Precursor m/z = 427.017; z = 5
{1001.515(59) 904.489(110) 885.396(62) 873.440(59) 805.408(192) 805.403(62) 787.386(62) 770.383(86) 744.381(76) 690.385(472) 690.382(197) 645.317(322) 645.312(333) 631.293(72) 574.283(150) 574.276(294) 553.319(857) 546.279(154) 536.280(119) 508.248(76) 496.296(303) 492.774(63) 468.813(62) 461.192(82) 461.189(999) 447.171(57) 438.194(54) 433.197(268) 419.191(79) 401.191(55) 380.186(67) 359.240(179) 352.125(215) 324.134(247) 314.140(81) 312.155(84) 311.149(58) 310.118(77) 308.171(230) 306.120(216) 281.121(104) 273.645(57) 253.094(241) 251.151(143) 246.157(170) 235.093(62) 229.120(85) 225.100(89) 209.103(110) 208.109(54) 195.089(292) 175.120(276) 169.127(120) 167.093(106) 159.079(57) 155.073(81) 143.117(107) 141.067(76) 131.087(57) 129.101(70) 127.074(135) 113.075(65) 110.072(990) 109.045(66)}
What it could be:
* HADHLAVGTGNGPVDHGHLAR | 0.99
Modifications: none; Molecular formula: C90H139N33O28; Intensity explained: 68%; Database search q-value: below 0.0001; Source protein: Thiamine biosynthesis multifunctional protein ThiED (theD, Q8NQH1); Location: 484-504; Protein's organism: Corynebacterium glutamicum; Neutral mass: 2130.049 Da; Order not fixed by the main ion series: H1-A2, G8-G12
Peak annotations:
  175.120 y1
  246.157 y2
  359.240 y3
  496.296 y4
  553.319 y5
  690.382 y6
  805.408 y7
  904.489 y8
  1001.515 y9
  209.103 b2
  324.134 b3
  461.189 b4
  574.276 b5
  645.312 b6
  744.381 b7
  787.386 y7-H2O
  770.383 y16-H2O(2+)
  306.120 b3-H2O
  433.197 a4
  546.279 a5
  167.093 internal-HG-CO
  195.089 internal-HG
  225.100 internal-DH-CO
  251.151 internal-HL
  253.094 internal-DH
  308.171 internal-GHL
  312.155 internal-PVD
  447.171 internal-DHGH
  110.072 immonium H

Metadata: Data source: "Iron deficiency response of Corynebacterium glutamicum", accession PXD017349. Material from Corynebacterium glutamicum ATCC 13032 was analysed. Experimental condition: strain: ATCC 13032; genotype: wild type; material: cells; medium: glucose minimal medium; time: late exponential phase; treatment: regular iron; dose: 36 µM iron. Digest: trypsin. Spectrometer: TripleTOF 6600.